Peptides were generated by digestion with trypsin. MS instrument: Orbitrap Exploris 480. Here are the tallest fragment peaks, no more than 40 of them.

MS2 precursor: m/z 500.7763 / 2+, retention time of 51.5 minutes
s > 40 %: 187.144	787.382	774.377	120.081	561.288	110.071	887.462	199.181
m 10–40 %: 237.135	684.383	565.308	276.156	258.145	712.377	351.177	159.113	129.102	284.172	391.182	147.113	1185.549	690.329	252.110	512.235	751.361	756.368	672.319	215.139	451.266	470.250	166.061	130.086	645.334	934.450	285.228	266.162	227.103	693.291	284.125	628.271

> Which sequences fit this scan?
ILEDFVHK
Probability: 0.99

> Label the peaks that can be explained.
110.071 = immonium H, 120.081 = immonium F, 129.102 = y(1)-H2O, 130.086 = y(1)-NH3, 147.113 = y(1), 199.181 = a(2), 266.162 = y(2)-H2O, 284.172 = y(2), 645.334 = y(5), 756.368 = y(6)-H2O, 774.377 = y(6), 887.462 = y(7)

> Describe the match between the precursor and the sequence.
With a calculated m/z of 500.7767, the error comes to -0.9 ppm.